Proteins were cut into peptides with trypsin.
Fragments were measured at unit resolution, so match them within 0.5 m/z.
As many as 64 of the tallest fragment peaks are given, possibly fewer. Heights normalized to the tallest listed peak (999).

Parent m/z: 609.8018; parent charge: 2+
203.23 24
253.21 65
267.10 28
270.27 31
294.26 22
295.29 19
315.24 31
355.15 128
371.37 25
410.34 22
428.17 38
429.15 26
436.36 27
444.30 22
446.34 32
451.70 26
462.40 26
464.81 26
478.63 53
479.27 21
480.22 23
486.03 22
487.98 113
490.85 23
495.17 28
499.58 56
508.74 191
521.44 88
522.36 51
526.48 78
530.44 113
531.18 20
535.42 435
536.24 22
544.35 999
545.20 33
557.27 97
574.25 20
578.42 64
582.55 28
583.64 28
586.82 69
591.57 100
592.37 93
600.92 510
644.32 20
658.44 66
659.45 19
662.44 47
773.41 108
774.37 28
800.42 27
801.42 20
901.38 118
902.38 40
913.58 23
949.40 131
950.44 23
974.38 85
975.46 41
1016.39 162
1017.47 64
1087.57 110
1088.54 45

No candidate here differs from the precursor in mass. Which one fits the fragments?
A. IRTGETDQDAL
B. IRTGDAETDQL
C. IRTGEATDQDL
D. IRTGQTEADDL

Answer: A
Compare the matched b and y ions: 16 for A, 7 for B, 9 for C and 7 for D.

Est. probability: 0.99
What each peak is: 203.23: y2 | 253.21: b2-17 | 270.27: b2 | 371.37: b3 | 410.34: b4-18 | 446.34: y4 | 508.74: b9^2 | 535.42: b10-18^2 | 544.35: b10^2 or y10-18^2 | 557.27: b5 | 600.92: precursor-18^2 | 644.32: y6-18 | 658.44: b6 | 659.45: b6 M+1 | 773.41: b7 | 901.38: b8 | 902.38: b8 M+1 | 949.40: y9 | 950.44: y9 M+1 | 1016.39: b9 | 1017.47: b9 M+1 | 1087.57: b10